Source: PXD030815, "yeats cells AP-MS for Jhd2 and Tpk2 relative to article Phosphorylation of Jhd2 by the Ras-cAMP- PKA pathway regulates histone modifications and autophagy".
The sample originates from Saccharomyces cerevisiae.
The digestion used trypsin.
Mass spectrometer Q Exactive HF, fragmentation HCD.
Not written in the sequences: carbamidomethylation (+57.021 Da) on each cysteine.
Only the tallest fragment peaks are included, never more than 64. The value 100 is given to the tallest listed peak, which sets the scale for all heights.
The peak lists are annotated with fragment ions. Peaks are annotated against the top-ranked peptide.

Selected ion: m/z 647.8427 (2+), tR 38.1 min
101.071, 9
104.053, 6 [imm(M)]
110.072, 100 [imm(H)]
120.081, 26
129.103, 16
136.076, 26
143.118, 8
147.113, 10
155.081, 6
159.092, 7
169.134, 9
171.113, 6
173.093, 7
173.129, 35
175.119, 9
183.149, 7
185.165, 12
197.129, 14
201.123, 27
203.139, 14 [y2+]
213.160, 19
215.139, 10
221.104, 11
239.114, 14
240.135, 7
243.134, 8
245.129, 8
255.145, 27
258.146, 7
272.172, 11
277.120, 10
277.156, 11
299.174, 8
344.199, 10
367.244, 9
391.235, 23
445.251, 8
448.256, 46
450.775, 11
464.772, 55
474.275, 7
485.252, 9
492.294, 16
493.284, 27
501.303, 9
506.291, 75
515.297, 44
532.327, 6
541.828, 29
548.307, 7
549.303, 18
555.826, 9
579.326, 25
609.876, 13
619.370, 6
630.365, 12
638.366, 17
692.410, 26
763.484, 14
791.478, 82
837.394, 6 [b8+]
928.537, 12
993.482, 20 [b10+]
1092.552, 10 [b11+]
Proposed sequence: SVVHPGEMVGVLA (prob. 30%)